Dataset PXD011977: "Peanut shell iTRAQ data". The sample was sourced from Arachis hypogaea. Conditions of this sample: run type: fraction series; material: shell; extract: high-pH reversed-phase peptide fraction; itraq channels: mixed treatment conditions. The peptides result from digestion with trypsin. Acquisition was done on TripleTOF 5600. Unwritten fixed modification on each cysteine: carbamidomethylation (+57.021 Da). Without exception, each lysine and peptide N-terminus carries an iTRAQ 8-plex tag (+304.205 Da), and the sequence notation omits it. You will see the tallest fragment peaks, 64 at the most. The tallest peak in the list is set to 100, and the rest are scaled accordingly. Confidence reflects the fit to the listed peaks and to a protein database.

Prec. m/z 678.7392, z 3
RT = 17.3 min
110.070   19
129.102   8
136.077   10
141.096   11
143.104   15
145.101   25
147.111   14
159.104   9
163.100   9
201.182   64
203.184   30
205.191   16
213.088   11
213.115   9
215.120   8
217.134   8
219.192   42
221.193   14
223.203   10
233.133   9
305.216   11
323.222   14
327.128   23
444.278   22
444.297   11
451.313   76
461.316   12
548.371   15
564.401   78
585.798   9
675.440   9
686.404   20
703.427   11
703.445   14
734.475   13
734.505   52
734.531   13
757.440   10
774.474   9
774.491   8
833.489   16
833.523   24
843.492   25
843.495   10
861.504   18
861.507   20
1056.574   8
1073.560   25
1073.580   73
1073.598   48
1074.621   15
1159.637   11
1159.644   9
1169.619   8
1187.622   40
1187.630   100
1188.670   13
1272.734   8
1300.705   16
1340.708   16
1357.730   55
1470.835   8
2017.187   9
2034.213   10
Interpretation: RLEASPDNIGILK [confident, 99%]
Molecular formula: C76[13C]14H156N24[15N]2O26
Theoretical neutral mass: 2033.2094 Da
Error: -6.7 ppm
Intensity explained: 47%
Bonds covered: 10 of 12
Protein: Thioredoxin-like protein Clot (Ahy_A07g036163, A0A444Y1T0)
Protein positions: 60-72
Taxon: Arachis hypogaea
Precursor neutral mass: 2033.196 Da
Order taken from the database: L2-E3, P6-D7
Interpreted peaks: 213.088 int. PD; 327.128 int. PDN; 451.313 y1; 461.316 b1; 564.401 y2; 585.798 b8-NH3++; 675.440 a3; 686.404 b3-NH3; 703.445 b3; 734.505 y4; 757.440 b4-NH3; 774.474 b4; 843.495 b5-H2O; 861.507 b5; 1056.574 b7-NH3; 1073.598 b7; 1159.637 a8; 1169.619 b8-H2O; 1187.630 b8; 1300.705 b9; 1340.708 b10-NH3; 1357.730 b10; 1470.835 b11; 2034.213 precursor